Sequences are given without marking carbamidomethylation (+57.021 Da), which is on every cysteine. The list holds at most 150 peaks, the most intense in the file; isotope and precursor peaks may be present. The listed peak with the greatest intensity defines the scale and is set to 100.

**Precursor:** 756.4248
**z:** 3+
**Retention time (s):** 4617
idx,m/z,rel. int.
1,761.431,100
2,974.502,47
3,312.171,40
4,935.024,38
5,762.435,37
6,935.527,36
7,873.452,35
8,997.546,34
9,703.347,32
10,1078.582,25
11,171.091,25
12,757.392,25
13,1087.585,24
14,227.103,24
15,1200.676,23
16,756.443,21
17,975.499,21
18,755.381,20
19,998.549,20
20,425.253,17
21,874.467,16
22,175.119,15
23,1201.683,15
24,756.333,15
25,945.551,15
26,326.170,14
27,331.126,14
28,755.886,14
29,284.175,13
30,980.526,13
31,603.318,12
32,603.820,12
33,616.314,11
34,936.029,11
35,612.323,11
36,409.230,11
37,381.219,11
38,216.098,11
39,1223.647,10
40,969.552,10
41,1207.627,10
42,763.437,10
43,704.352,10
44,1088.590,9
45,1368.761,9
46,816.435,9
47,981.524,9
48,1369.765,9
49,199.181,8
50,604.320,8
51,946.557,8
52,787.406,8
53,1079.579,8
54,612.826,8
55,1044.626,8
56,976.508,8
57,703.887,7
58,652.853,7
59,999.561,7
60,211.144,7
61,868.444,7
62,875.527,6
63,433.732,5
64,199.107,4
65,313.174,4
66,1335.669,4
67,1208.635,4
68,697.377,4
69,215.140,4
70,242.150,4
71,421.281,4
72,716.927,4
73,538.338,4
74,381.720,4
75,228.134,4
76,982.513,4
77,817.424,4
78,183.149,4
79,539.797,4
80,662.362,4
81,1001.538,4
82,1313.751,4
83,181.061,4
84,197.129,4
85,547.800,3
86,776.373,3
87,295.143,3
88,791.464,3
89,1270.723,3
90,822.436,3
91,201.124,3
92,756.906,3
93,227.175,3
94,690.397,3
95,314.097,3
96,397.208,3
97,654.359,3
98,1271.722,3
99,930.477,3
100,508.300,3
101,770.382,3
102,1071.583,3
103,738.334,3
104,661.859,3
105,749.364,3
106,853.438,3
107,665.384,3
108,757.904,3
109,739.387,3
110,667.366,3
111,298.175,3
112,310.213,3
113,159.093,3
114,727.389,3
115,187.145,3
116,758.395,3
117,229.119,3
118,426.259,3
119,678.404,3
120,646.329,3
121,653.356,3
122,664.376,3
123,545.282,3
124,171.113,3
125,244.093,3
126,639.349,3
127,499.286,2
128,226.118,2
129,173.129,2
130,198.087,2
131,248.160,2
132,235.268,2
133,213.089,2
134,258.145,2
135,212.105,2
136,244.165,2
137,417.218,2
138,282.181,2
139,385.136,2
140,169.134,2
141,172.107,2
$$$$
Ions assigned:
| m/z | ion |
|---|---|
| 175.119 | y1 |
| 664.376 | y6 |
| 761.431 | y7 |
| 381.219 | y7++ |
| 945.551 | y9 |
| 1044.626 | y10 |
| 1270.723 | y12 |
| 242.150 | b2 |
| 787.406 | b6 |
| 997.546 | b8 |
| 499.286 | b8++ |
| 547.800 | b9++ |
| 1223.647 | b10 |
| 612.323 | b10++ |
| 661.859 | b11++ |
| 697.377 | b12++ |
| 874.467 | b16++ |
| 770.382 | b6-NH3 |
| 433.732 | b7-H2O++ |
| 980.526 | b8-NH3 |
| 603.318 | b10-H2O++ |
| 652.853 | b11-H2O++ |
| 822.436 | b15-NH3++ |
| 969.552 | a8 |
| 282.181 | internal ALP |
| 326.170 | internal PEV |
| 397.208 | internal PEVA |
| 381.720 | y7++ M+1 |
| 603.820 | b10-H2O++ M+1 |
| 604.320 | b10-H2O++ M+2 |
| 612.826 | b10++ M+1 |
| 653.356 | b11-H2O++ M+1 |
| 662.362 | b11++ M+1 |
| 762.435 | y7 M+1 |
| 763.437 | y7 M+2 |
| 946.557 | y9 M+1 |
| 981.524 | b8-NH3 M+1 |
| 998.549 | b8 M+1 |
| 999.561 | b8 M+2 |
| 1271.722 | y12 M+1 |
Shortlist:
#1 QLYRPEPLPEVALPGSFVVR - 99%
PTMs: none | Formula: C106H167N27O28 | Intensity explained: 34% | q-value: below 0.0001 | Neutral mass: 2266.253 Da | Stretches of unproven order: Q1-L2, Y3-E6, P7-L8, G15-S16, F17-V19

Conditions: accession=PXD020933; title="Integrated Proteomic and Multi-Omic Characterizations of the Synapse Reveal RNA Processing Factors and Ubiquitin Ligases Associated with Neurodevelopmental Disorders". Species listed for the study: Homo sapiens and Mus musculus. Experimental condition: strain: hiPSC-derived induced neurons; material: induced neurons; time: 3 weeks; extract: postsynaptic density fraction. Enzyme used for proteolysis: trypsin. Spectra were recorded on Q Exactive using HCD fragmentation.